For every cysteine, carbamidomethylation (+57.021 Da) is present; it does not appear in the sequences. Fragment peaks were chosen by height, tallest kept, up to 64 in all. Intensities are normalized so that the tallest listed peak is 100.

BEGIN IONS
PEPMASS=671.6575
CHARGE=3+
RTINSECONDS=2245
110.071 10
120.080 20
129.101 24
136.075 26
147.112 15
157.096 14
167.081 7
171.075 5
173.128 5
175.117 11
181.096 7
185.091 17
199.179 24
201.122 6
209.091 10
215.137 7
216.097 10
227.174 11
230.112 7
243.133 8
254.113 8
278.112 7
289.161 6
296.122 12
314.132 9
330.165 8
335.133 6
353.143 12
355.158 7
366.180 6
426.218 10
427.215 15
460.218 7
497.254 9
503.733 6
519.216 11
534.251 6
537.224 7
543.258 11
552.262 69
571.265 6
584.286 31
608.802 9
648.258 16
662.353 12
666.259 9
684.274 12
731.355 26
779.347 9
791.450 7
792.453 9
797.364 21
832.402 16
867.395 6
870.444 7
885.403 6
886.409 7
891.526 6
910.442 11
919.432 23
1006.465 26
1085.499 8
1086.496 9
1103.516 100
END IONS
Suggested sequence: EPSGPSELIPSSTFSAHNR, 99%
PTMs: none | Formula: C86H133N25O31 | Monoisotopic mass: 2011.9599 Da | Intensity explained: 72% | Bond coverage: 13 of 18 | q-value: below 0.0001 | Taxon: Homo sapiens | Neutral mass: 2011.951 Da | Stretches of unproven order: E1-S3, G4-E7
Assigned peaks: immonium H = 110.071; immonium F = 120.080; int PS-CO = 157.096; int PS-H2O = 167.081; y1 = 175.117; int PS = 185.091; int LI-CO = 199.179; b2-H2O = 209.091; int EL-CO = 215.137; int LI = 227.174; int EL = 243.133; y2 = 289.161; b3-H2O = 296.122; b3 = 314.132; int SEL = 330.165; b4-H2O = 353.143; y6^2+ = 366.180; y3 = 426.218; int PSEL = 427.215; y8^2+ = 460.218; y4 = 497.254; y9^2+ = 503.733; b6-H2O = 537.224; y10-H2O^2+ = 543.258; y10^2+ = 552.262; y5 = 584.286; y11^2+ = 608.802; b7 = 684.274; y6 = 731.355; b8-H2O = 779.347; b8 = 797.364; y7 = 832.402; b9 = 910.442; y8 = 919.432; y9 = 1006.465; y10-H2O = 1085.499; y10-NH3 = 1086.496; y10 = 1103.516

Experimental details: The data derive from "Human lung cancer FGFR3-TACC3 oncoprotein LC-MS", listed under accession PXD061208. Sample: Homo sapiens. Recorded for this sample: strain: A549; material: cell lysate immunoprecipitate; extract: anti-FLAG immunoprecipitation. Protein digestion was performed with trypsin. These are HCD spectra acquired on Orbitrap Exploris 480.